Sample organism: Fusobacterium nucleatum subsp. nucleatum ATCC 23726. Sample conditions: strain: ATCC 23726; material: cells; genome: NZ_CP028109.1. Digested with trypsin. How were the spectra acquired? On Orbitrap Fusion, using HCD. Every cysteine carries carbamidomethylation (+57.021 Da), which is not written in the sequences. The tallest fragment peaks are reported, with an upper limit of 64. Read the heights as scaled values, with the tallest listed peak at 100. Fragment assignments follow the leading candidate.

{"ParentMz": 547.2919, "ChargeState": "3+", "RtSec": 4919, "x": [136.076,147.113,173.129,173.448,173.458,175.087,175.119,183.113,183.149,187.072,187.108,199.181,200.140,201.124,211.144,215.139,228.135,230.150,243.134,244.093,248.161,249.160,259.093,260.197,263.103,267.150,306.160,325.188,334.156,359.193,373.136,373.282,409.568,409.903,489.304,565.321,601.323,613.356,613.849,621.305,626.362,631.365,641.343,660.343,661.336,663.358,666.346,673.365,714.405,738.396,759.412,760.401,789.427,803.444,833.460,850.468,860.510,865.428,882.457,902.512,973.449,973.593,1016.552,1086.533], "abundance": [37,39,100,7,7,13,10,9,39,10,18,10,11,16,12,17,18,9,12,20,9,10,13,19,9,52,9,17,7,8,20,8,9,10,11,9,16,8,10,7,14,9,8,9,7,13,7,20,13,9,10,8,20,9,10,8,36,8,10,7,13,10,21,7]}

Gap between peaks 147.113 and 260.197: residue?
The gap equals 113.084 and corresponds to leucine or isoleucine (L/I), which has a residue mass of 113.084.

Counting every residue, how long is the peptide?
Number of residues: 14.

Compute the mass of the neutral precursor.
1638.854 Da; that is (m/z − 1.00728) times 3.

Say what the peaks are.
y1 147.113
internal GGE 244.093
y2 260.197
a2 267.150
b3-H2O 334.156
internal TKE 359.193
internal GGEE 373.136
y3 373.282
y5-H2O 613.356
y5 631.365
y12(2+) 673.365
y7 860.510
y8 973.593

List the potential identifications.
FFGGEEITKEEIIK (99%)